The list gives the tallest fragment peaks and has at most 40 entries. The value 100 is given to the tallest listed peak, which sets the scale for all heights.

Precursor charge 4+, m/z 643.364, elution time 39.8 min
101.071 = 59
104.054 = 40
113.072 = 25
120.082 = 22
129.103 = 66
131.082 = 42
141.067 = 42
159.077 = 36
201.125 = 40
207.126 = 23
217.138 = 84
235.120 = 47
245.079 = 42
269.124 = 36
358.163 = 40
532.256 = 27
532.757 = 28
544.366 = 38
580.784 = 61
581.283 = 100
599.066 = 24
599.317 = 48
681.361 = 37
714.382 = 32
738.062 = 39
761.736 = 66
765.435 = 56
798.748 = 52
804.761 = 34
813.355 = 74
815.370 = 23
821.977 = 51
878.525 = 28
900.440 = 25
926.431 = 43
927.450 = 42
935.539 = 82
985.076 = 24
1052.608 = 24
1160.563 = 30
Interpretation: MLDELVNLIADLKEKEAVEAAKK [uncertain, 60%]
Annotated peaks:
  104.054 M immonium
  129.103 y1-H2O
  217.138 a2
  358.163 int(LDE)
  765.435 y14²⁺
  821.977 y15²⁺
  878.525 y16²⁺
  935.539 y17²⁺
  985.076 y18²⁺

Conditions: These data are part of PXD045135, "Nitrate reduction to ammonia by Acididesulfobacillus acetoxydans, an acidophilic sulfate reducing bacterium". The sample under study is from Acididesulfobacillus acetoxydans. Proteolysis: trypsin. Which instrument and fragmentation? Orbitrap Exploris 480 and HCD.